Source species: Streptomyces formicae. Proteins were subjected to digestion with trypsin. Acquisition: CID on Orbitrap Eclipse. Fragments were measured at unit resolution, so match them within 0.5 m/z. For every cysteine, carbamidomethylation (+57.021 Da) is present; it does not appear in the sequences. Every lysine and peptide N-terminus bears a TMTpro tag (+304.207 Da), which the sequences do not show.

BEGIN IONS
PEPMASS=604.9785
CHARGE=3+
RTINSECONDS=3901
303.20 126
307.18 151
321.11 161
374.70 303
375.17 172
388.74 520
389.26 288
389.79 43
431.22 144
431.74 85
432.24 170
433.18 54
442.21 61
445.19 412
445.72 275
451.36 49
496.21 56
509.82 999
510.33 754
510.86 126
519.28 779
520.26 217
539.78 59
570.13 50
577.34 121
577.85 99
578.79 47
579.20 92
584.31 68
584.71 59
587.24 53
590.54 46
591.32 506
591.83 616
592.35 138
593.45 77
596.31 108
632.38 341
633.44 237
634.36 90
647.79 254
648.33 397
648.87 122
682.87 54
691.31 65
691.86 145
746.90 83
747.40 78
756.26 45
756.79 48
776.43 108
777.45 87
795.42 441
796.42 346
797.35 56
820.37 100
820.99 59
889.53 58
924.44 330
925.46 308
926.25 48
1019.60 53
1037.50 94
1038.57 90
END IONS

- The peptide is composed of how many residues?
  A total of 13 residues.

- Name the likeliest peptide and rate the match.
  HGGGYLEYLSEQR
Posterior probability: 0.99

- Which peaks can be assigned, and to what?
  303.20,y2
307.18,b4(2+)
388.74,b5(2+)
432.24,y3
433.18,y3 iso1
442.21,b1
445.19,b6(2+)
509.82,b7(2+)
519.28,y4
520.26,y4 iso1
591.32,b8(2+)
632.38,y5
648.33,b9(2+)
691.86,b10(2+)
746.90,b11-H2O(2+)
776.43,b5
795.42,y6
820.37,b12(2+)
889.53,b6
924.44,y7
1019.60,y8-H2O
1037.50,y8

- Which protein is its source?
  ATPase component of ABC transporter (KY5_0005c, A0A291QNM4), residues 270 to 282.

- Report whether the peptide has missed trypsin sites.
  No missed cleavages.

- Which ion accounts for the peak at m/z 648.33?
  The annotation at m/z 648.33 is b9(2+), which stands for the first 9 residues (HGGGYLEYL), charge 2+.